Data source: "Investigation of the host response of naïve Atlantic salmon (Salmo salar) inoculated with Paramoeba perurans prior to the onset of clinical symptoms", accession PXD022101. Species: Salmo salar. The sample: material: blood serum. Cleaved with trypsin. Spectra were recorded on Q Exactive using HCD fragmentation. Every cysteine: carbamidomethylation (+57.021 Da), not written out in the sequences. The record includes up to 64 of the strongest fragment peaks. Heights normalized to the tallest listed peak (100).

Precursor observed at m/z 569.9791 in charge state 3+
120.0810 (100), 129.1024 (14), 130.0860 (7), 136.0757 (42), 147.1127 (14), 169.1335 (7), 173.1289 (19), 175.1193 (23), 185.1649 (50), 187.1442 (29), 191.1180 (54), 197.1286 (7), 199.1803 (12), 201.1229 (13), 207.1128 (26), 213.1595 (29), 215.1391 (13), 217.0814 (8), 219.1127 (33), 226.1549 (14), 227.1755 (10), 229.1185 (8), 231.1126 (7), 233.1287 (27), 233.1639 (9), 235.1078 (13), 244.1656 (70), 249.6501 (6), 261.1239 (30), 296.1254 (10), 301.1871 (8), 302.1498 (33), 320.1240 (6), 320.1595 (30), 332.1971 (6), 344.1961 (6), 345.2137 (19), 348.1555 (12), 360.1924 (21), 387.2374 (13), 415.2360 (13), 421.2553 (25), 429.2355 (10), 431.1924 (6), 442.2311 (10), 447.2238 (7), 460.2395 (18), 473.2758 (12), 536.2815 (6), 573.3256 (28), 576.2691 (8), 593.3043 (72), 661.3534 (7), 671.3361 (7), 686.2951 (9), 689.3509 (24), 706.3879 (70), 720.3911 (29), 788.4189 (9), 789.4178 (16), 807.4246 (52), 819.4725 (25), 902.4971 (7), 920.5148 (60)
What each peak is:
147.1127 → y1
244.1656 → y2
345.2137 → y3
460.2395 → y4
573.3256 → y5
720.3911 → y6
807.4246 → y7
920.5148 → y8
213.1595 → b2
429.2355 → b4
689.3509 → b6
788.4189 → b7
129.1024 → y1-H2O
130.0860 → y1-NH3
226.1549 → y2-H2O
442.2311 → y4-H2O
789.4178 → y7-H2O
902.4971 → y8-H2O
671.3361 → b6-H2O
185.1649 → a2
661.3534 → a6
173.1289 → int LS-CO
201.1229 → int LS
207.1128 → int SF-CO
217.0814 → int ES
229.1185 → int VE
233.1287 → int PY-CO
235.1078 → int SF
261.1239 → int PY
348.1555 → int SPY
360.1924 → int PYV
447.2238 → int SPYV
473.2758 → int PYVL
120.0810 → F immonium
136.0757 → Y immonium
Leading candidate: IVESPYVLSFIDTPK 0.99
Modified residues: none
Calculated monoisotopic mass: 1706.9131 Da
Taxon: Salmo salar
Measured neutral mass: 1706.915 Da
Order not shown by the fragments: I1-V2, E3-S4, P5-Y6